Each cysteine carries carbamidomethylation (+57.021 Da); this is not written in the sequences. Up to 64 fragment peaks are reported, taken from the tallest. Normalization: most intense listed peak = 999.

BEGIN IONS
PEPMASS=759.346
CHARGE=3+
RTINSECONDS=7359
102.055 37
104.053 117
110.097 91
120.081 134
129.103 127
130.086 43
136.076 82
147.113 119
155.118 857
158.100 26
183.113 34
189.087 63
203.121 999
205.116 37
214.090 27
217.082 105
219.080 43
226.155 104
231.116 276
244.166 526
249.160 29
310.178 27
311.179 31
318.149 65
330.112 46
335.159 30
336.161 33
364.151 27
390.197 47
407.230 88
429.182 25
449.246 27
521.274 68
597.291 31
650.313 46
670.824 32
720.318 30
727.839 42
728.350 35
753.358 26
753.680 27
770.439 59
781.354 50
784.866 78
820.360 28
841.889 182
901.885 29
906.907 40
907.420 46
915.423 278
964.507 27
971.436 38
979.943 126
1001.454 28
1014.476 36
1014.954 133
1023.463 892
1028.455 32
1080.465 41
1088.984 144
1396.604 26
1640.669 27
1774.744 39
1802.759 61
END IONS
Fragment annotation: 203.121 (a2), 1023.463 (y16++), 244.166 (y2), 915.423 (y14++), 231.116 (b2), 841.889 (y13++), 1088.984 (y17++), 120.081 (imm(F)), 1014.954 (y16-NH3++), 129.103 (y1-H2O), 979.943 (y15++), 147.113 (y1), 104.053 (imm(M)), 217.082 (int SE), 226.155 (y2-H2O), 407.230 (y3), 136.076 (imm(Y)), 784.866 (y12++), 521.274 (y4), 318.149 (b3), 189.087 (int SE-CO), 781.354 (y6), 650.313 (y5), 130.086 (y1-NH3), 219.080 (int MS), 727.839 (y11++), 1080.465 (y17-NH3++), 906.907 (y14-NH3++), 971.436 (y15-NH3++), 102.055 (imm(E)), 670.824 (y10++), 597.291 (y9++), 364.151 (int SEF), 429.182 (b4-H2O)
Best match: VMSEFNNNFRQQMENYPK
Chance of being right: 99%
Chemical formula: C98H146N28O31S2 | Theoretical neutral mass: 2275.0150 Da | Share of listed intensity explained: 73% | Cleavages seen: 15 of 17 | Protein: CD63 antigen (CD63, P08962) | Protein positions: 111-128 | Species: Homo sapiens

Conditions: Species sampled: Homo sapiens. Recorded for this sample: method: Q Exactive, LC-MS/MS. Proteolysis: trypsin. Fragment ions were generated by HCD.